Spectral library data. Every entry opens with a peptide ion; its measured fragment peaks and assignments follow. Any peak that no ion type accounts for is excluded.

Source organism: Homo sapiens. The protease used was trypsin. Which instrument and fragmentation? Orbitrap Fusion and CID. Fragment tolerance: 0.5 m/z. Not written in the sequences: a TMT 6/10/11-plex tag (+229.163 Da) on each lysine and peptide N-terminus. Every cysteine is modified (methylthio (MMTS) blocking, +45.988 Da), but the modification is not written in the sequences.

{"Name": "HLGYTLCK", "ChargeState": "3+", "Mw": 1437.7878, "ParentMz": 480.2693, "masses": [350.8,376.3,392.2,401.2,448.8,457.8,462.2,474.3,525.3,532.3,638.3,739.6], "heights": [8,33,69,35,83,41,10,70,100,22,20,8], "assignment": ["b4(2+)","y1","b5-H2O(2+)","b5(2+)","b6-H2O(2+)","b6(2+)","b2-H2O","parent-H2O(3+)","y2","b7(2+)","y3","y4"]}
Match probability: 95%

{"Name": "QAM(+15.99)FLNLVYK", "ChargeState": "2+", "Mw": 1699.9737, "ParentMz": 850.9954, "masses": [836.8,842.3,865.7,1162.9,1343.9], "heights": [63,100,37,32,27], "assignment": ["b5","parent-H2O(2+)","y5","b8","y9"]}
Match probability: 99%